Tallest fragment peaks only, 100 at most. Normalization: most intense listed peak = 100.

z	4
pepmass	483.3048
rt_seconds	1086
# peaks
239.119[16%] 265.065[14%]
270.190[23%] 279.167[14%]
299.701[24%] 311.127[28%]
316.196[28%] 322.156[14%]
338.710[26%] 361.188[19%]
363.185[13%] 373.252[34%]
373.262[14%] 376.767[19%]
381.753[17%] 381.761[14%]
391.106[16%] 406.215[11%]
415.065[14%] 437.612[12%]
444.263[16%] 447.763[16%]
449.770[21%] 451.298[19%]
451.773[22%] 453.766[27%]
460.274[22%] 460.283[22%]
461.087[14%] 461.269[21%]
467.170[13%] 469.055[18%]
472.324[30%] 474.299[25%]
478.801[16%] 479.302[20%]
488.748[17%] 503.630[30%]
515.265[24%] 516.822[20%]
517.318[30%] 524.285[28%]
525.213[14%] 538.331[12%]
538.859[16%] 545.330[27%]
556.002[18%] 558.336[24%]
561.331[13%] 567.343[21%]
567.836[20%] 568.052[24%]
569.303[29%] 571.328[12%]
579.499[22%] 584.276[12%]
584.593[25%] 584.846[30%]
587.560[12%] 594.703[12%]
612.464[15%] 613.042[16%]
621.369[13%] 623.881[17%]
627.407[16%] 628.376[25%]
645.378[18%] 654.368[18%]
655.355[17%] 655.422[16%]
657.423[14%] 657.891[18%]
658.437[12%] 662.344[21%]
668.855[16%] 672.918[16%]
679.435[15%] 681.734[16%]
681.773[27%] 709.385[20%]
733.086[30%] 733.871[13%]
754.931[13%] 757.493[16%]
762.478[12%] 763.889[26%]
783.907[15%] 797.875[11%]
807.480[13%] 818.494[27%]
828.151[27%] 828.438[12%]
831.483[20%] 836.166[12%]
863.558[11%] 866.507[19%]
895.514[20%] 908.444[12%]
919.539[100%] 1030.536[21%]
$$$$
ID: EGKKIKLTITYGPKVVR
Reliability: 99%
Modifications: none
Calculated monoisotopic mass: 1929.1775 Da
Precursor mass error: +6.5 ppm
Backbone bonds with an ion: 8 of 16
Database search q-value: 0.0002
Protein match: Fatty acid-binding protein, liver (Fabp1, P12710)
Protein positions: 44-60
Peak labels: 299.701 [y5^2+], 373.252 [y3], 460.274 [y8^2+], 478.801 [p-H2O^4+], 516.822 [y9^2+], 538.331 [b5-H2O], 558.336 [y10-H2O^2+], 567.343 [y10^2+], 623.881 [y11^2+], 655.422 [y6], 657.891 [b12-H2O^2+], 818.494 [y7], 863.558 [y15-H2O^2+], 919.539 [y8]

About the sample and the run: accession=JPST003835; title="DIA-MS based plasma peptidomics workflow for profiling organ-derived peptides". Taxon: Mus musculus. The sample: material: liver; extract: endogenous peptide extract. Take into account that no protease digestion was applied to these peptides. Tandem mass spectra were obtained on timsTOF HT.